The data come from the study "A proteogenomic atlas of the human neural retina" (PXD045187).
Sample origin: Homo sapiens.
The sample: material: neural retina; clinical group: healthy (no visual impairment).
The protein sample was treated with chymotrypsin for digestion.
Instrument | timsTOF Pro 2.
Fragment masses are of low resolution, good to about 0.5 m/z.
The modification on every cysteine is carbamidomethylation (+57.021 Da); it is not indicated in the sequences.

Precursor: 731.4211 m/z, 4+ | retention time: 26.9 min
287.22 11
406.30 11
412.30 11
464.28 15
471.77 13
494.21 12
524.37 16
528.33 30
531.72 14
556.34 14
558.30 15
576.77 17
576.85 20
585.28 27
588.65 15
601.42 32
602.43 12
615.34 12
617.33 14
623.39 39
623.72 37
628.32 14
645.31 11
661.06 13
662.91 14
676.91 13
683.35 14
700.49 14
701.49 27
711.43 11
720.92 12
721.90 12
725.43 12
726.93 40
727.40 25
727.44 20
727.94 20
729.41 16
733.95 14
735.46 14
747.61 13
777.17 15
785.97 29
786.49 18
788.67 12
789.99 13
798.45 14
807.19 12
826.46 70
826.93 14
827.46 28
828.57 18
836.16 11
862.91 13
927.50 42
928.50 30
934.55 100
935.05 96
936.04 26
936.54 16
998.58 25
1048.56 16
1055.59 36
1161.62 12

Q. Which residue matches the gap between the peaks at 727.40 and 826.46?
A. A difference of 99.06 is observed; it matches valine (V), residue mass 99.07.

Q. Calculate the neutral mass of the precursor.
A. 2921.655 Da. Working: subtract the proton mass 1.00728 from the m/z, then multiply by 4.

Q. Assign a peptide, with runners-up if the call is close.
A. ATRQVGNVTKPTVIISQEGDKVVIRTL (99%)

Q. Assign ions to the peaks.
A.
934.55 → y17^2
826.46 → b8
927.50 → b9
726.93 → p-H2O^4
623.39 → y17^3
1055.59 → b10
601.42 → y5
528.33 → b10^2 or a5
928.50 → b9 M+1
785.97 → y14^2
998.58 → y18^2
727.40 → b7
576.85 → b11^2
828.57 → y7
729.41 → y13^2
464.28 → b9^2
700.49 → y6
798.45 → a8
556.34 → b5
676.91 → b13^2
789.99 → b15^2 or y22^3
1161.62 → b22^2
602.43 → y5 M+1